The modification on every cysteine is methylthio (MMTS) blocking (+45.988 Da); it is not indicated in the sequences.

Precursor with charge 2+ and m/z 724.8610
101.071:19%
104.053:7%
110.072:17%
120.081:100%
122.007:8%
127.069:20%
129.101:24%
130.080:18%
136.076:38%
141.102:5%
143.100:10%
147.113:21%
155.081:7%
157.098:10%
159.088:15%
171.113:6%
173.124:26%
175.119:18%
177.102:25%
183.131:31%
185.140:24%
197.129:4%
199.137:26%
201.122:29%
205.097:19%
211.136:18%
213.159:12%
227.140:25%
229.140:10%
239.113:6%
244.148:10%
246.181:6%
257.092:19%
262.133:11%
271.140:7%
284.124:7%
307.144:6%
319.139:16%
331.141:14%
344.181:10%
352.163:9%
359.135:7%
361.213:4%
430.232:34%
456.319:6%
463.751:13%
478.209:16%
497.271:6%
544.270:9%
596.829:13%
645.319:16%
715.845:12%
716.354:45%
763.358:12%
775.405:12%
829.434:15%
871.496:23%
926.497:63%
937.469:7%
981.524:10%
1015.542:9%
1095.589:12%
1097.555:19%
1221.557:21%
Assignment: GFFGNPLATNPADK (very high)
Molecular formula: C66H97N17O20
Calculated monoisotopic mass: 1447.7096 Da
Error: -1.5 ppm
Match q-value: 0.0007
Precursor neutral mass: 1447.707 Da
Residues whose order the peaks leave open: G1-F2, G4-N5, P11-D13
Fragment matches:
120.081 imm(F)
129.101 y1-H2O
147.113 y1
177.102 a2
205.097 b2
284.124 internal PAD
319.139 internal FGN
352.163 b3
430.232 y4
463.751 y9++
497.271 internal PLATN
544.270 y5
645.319 y6
715.845 parent-H2O++
716.354 y7
829.434 y8
926.497 y9
1097.555 y11

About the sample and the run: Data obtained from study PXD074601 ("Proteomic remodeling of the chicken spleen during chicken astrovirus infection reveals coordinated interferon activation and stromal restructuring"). The origin of the sample is Gallus gallus. Experimental condition: strain: specific-pathogen-free White Leghorn; material: spleen; time: 4 days post-infection. Enzyme: trypsin. Measured on Q Exactive.